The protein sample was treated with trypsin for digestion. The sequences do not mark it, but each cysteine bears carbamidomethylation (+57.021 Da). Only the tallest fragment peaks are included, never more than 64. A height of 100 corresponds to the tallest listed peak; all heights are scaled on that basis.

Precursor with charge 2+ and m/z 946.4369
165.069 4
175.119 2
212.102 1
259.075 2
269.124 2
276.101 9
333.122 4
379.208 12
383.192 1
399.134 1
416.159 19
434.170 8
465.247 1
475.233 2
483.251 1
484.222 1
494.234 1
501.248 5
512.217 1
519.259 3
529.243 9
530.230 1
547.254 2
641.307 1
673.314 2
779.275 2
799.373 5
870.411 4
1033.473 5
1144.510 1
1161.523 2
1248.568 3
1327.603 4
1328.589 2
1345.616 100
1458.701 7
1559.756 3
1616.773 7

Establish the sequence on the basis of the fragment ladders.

In neutral form, the 2+ precursor at m/z 946.4369 has a mass of 1890.859 Da.

Starting from water plus a proton (19.018), the y series reads from the C-terminus:
y1 175.119: +156.101 = R
y3 379.208: +204.089 = tentatively F + G, order unknown
y4 494.234: +115.026 = D
y5 641.307: +147.073 = F
y7 799.373: +158.066 = tentatively A + S, or G + T, order unknown
y8 870.411: +71.038 = A
y9 1033.473: +163.062 = Y
y10 1161.523: +128.050 = Q
y11 1248.568: +87.045 = S
y12 1345.616: +97.048 = P
y13 1458.701: +113.085 = L/I
y14 1559.756: +101.055 = T
y15 1616.773: +57.017 = G
Last y -> MH+ (whole peptide): 275.09 = tentatively M(+15.99) + Q, order unknown

b ions, from the N-terminus, starting at a proton (1.007):
b2 276.101: +275.094 = tentatively M(+15.99) + Q, order unknown
b3 333.122: +57.021 = G
b4 434.170: +101.048 = T
b5 547.254: +113.084 = L/I

Result: [275.094]GTLPSQYA[158.066]FD[204.089]R, incomplete where a mass is shown. Any L could be I.

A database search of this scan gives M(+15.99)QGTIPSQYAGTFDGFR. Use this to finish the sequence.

M(+15.99)Q accounts for the 275.094 gap (calc. 275.094).
GT accounts for the 158.066 gap (calc. 158.069).
GF accounts for the 204.089 gap (calc. 204.090).
Its calculated mass is 1890.857 Da, and the precursor gives 1890.859.

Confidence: 0.99
Explained peaks:
mz,ion
175.119,y1
379.208,y3
494.234,y4
641.307,y5
799.373,y7
870.411,y8
1033.473,y9
1161.523,y10
1248.568,y11
1345.616,y12
673.314,y12++
1458.701,y13
1559.756,y14
1616.773,y15
276.101,b2
333.122,b3
434.170,b4
547.254,b5
1144.510,y10-NH3
1327.603,y12-H2O
1328.589,y12-NH3
212.102,b2-CH4SO
259.075,b2-NH3
269.124,b3-CH4SO
416.159,b4-H2O
529.243,b5-H2O
530.230,b5-NH3
519.259,a5